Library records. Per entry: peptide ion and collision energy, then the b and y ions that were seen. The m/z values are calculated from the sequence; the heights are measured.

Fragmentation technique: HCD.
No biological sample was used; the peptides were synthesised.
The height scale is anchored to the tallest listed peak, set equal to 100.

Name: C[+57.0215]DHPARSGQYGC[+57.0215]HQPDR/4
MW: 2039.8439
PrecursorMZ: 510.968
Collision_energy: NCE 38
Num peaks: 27
175.119 68 y1
194.103 4 y3^2+
276.065 4 b2
290.146 9 y2
326.662 10 y5^2+
387.199 100 y3
406.677 1 y6^2+
413.124 18 b3
435.188 3 y7^2+
441.188 2 b8^2+
505.217 11 b9^2+
509.539 3 b13^3+
515.257 23 y4
516.719 3 y8^2+
543.583 19 y14^3+
586.749 4 b10^2+
615.259 10 b11^2+
652.316 13 y5
695.275 5 b12^2+
766.345 3 y13^2+
812.347 4 y6
814.871 21 y14^2+
869.368 6 y7
881.368 2 b8
1009.427 3 b9
1229.512 3 b11
1389.542 2 b12

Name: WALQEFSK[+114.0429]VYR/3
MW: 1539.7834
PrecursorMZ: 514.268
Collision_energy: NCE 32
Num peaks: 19
175.119 25 y1
258.124 27 b2
338.182 59 y2
340.198 8 y4^2+
383.714 19 y5^2+
437.251 75 y3
457.248 13 y6^2+
499.266 6 b4
521.769 3 y7^2+
585.799 11 y8^2+
628.309 10 b5
642.341 12 y9^2+
677.859 9 y10^2+
679.389 41 y4
766.421 100 y5
775.377 2 b6
913.489 54 y6
1042.532 66 y7
1170.590 15 y8

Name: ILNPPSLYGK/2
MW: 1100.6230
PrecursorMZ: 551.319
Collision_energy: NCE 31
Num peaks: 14
147.113 2 y1
204.134 3 y2
227.175 38 b2
332.687 7 y6^2+
341.218 12 b3
367.198 5 y3
381.213 32 y7^2+
438.235 2 y8^2+
480.282 3 y4
567.314 4 y5
664.366 30 y6
761.419 100 y7
875.462 46 y8
988.546 6 y9

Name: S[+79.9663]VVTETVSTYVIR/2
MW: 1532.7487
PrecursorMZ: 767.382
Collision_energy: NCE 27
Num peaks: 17
175.119 10 y1
267.074 18 b2
288.203 5 y2
366.142 32 b3
387.271 5 y3
467.190 6 b4
550.335 8 y4
584.814 4 y10^2+
596.233 2 b5
634.348 3 y11^2+
651.382 14 y5
738.414 75 y6
837.483 28 y7
938.531 67 y8
1067.573 42 y9
1168.621 100 y10
1267.689 12 y11

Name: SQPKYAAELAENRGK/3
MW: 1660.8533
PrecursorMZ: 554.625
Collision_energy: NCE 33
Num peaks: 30
147.113 2 y1
204.134 2 y2
216.098 74 b2
237.643 3 y4^2+
302.164 4 y5^2+
337.683 18 y6^2+
338.177 5 b6^2+
360.235 3 y3
394.225 16 y7^2+
438.217 3 b8^2+
458.746 3 y8^2+
474.278 26 y4
494.265 4 y9^2+
494.759 2 b9^2+
529.783 5 y10^2+
530.277 2 b10^2+
603.321 47 y5
611.315 26 y11^2+
674.358 81 y6
675.362 43 y12^2+
723.889 100 y13^2+
746.383 5 b7
787.442 28 y7
875.426 15 b8
916.485 14 y8
987.522 12 y9
988.510 7 b9
1058.559 12 y10
1059.547 5 b10
1221.622 19 y11

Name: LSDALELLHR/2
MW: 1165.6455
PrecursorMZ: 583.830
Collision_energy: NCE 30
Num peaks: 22
175.119 36 y1
201.123 35 b2
312.178 46 y2
316.150 50 b3
334.198 2 y5^2+
387.187 52 b4
390.740 12 y6^2+
425.262 44 y3
426.259 27 y7^2+
483.772 40 y8^2+
500.271 10 b5
527.288 71 y9^2+
538.346 59 y4
629.314 11 b6
667.389 100 y5
742.398 6 b7
780.473 58 y6
851.510 29 y7
855.482 2 b8
966.537 51 y8
992.541 3 b9
1053.569 34 y9

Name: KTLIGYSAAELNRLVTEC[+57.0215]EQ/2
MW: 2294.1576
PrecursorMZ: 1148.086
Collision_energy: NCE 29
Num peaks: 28
147.076 25 y1
230.150 12 b2
276.119 12 y2
343.234 31 b3
436.150 62 y3
456.318 50 b4
513.340 19 b5
565.192 19 y4
666.240 50 y5
676.403 38 b6
763.435 19 b7
765.308 6 y6
765.936 6 b14^2+
815.470 25 b15^2+
834.472 25 b8
865.994 25 b16^2+
905.509 25 b9
930.515 44 b17^2+
1010.530 38 b18^2+
1034.552 25 b10
1075.052 100 b19^2+
1084.039 12 y19^2+
1261.620 25 y10
1390.663 19 y11
1461.700 19 y12
1532.737 12 y13
1619.769 12 y14
1629.932 6 b15

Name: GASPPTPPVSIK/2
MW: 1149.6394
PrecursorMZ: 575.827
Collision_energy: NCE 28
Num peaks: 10
129.066 1 b2
147.113 2 y1
216.098 3 b3
419.755 7 y8^2+
468.282 100 y9^2+
511.798 6 y10^2+
640.403 11 y6
741.451 5 y7
838.503 26 y8
935.556 8 y9

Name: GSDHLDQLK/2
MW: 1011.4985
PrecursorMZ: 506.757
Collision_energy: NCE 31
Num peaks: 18
145.061 10 b2
147.113 100 y1
260.197 43 y2
313.132 2 b6^2+
377.162 9 b7^2+
377.216 99 y6^2+
388.255 26 y3
397.147 42 b4
434.730 50 y7^2+
478.246 32 y8^2+
503.282 56 y4
510.231 37 b5
616.366 74 y5
625.258 62 b6
753.316 96 b7
753.425 15 y6
866.400 42 b8
868.452 17 y7

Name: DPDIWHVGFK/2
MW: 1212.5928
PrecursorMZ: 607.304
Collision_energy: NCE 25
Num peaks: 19
147.113 4 y1
213.087 8 b2
294.181 2 y2
328.114 28 b3
351.203 8 y3
441.198 11 b4
443.750 3 y7^2+
450.271 7 y4
501.264 11 y8^2+
549.790 100 y9^2+
587.330 13 y5
627.277 3 b5
764.336 4 b6
773.409 38 y6
863.405 4 b7
886.493 10 y7
920.426 1 b8
1001.520 10 y8
1067.495 3 b9